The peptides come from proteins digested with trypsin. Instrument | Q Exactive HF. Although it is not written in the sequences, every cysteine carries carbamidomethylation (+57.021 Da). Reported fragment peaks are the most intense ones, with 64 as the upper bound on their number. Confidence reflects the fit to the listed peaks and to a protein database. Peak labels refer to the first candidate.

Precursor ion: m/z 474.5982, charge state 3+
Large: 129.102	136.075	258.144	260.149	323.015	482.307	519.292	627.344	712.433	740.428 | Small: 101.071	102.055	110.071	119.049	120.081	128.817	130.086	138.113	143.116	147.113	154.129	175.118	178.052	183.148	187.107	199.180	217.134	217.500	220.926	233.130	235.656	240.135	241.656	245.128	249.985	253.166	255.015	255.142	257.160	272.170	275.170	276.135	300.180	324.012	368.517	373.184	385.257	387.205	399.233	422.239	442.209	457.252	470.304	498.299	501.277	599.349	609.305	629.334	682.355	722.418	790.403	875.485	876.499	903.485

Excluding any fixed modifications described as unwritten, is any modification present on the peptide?
No modifications to list.

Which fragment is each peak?
147.113 [y1 +K]; 275.170 [y2 +Q]; 422.239 [y3 +F]; 519.292 [y4 +P]; 260.149 [y4++]; 682.355 [y5 +Y]; 399.233 [b3 +LRE]; 498.299 [b4 +V]; 627.344 [b5 +E]; 740.428 [b6 +L]; 903.485 [b7 +Y]; 129.102 [y1-H2O]; 130.086 [y1-NH3]; 257.160 [y2-H2O]; 258.144 [y2-NH3]; 501.277 [y4-H2O]; 253.166 [b2-NH3]; 722.418 [b6-H2O]; 629.334 [b10-H2O++]; 470.304 [a4]; 599.349 [a5]; 712.433 [a6]; 217.134 [int PF-CO]; 245.128 [int PF]; 276.135 [int FQ]; 373.184 [int PFQ]; 101.071 [Imm-Q]; 102.055 [Imm-E]; 120.081 [Imm-F]; 136.075 [Imm-Y]

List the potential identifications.
LREVELYPFQK
Confidence in the match: 0.99

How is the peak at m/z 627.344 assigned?
Ion b5 is the peak at m/z 627.344: the first 5 residues (LREVE), charge 1+.